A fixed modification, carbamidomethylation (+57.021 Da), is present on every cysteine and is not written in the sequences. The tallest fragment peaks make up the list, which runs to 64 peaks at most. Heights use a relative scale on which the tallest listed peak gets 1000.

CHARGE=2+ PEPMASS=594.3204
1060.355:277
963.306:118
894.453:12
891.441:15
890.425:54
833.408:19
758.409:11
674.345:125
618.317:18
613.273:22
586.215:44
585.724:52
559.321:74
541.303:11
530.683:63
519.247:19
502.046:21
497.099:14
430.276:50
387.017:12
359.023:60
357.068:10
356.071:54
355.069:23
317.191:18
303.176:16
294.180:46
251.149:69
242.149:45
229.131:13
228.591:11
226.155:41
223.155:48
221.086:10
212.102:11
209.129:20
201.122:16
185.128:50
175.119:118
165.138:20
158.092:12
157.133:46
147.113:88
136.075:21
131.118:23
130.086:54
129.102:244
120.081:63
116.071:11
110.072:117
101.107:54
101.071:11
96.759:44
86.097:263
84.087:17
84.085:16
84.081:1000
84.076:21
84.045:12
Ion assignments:
- 84.045: Imm-E-H2O
- 86.097: Imm-L/I
- 101.071: Imm-Q
- 157.133: a2
- 158.092: y1-NH3
- 175.119: y1
- 185.128: b2
- 303.176: y2
- 519.247: y4
- 618.317: y5
- 833.408: y7
- 890.425: y8
Match: LAIGSQVSEQR
Certainty: almost certain
Precursor mass error: -3.7 ppm; Intensity explained: 17%; Residues the ladder does not order: L1-A2, S5-Q6, S8-E9

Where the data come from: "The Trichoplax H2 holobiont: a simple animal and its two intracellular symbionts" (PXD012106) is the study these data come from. Origin (species): Trichoplax sp. H2. Proteolysis: trypsin. For these measurements the instrument was Q Exactive and fragmentation was done by HCD.